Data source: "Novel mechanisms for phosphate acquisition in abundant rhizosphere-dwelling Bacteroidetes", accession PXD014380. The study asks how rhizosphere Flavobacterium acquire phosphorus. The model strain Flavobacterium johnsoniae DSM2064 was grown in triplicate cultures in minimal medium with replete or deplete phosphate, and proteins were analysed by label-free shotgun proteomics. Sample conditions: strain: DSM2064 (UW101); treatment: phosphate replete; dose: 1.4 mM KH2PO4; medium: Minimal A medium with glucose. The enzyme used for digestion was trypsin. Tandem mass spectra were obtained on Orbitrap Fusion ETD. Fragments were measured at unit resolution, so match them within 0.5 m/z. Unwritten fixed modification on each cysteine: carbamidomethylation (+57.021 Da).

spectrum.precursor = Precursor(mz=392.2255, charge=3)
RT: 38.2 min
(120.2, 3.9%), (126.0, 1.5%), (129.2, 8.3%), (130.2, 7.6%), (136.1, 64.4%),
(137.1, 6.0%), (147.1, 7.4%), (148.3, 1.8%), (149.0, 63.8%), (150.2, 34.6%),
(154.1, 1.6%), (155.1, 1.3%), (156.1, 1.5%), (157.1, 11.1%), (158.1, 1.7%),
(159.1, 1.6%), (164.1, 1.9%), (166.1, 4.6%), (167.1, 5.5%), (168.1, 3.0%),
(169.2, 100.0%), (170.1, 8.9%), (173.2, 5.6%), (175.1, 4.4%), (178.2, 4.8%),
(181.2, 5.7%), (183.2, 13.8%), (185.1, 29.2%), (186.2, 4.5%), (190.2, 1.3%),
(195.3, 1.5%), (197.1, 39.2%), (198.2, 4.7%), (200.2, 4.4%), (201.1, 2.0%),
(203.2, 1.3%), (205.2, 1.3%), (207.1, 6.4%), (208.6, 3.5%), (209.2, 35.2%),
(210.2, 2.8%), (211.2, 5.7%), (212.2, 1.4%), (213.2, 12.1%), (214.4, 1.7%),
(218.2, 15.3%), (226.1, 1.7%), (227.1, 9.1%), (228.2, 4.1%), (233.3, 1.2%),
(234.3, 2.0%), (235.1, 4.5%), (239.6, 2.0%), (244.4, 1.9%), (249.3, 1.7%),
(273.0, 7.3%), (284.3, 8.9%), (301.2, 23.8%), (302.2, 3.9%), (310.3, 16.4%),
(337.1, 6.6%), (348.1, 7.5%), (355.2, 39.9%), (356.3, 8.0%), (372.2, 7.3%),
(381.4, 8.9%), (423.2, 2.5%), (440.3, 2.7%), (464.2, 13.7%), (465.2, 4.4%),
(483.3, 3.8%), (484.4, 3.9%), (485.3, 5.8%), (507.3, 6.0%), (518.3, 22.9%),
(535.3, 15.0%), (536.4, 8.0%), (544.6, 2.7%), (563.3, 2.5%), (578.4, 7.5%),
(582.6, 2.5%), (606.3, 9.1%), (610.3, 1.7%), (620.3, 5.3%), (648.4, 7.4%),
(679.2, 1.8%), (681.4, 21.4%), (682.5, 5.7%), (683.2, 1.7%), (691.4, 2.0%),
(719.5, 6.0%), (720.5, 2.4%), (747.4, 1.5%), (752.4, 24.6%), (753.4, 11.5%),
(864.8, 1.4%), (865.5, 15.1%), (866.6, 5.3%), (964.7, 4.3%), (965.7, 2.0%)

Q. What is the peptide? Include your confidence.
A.
#1 LPVLAYYHAK (prob. 0.99)

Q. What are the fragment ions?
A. 129.2 (y1-H2O), 136.1 (immonium Y), 147.1 (y1), 183.2 (a2), 200.2 (y2-H2O), 211.2 (b2), 218.2 (y2), 310.3 (b3), 355.2 (y3), 356.3 (y3 iso1), 518.3 (y4), 681.4 (y5), 682.5 (y5 iso1), 752.4 (y6), 753.4 (y6 iso1), 865.5 (y7), 866.6 (y7 iso1), 964.7 (y8), 965.7 (y8 iso1)

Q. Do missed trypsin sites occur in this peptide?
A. None.

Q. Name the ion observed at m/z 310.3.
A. The ion observed at m/z 310.3 is b3. It represents the first 3 residues (LPV), charge 1+.

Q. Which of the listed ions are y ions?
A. y1, y2, y3, y4, y5, y6, y7 and y8.

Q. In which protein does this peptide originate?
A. Por secretion system C-terminal sorting domain-containing protein (NU08_4542, A0A444VSI7, Flavobacterium anhuiense), residues 1010 to 1019 (shared; other genes: 1).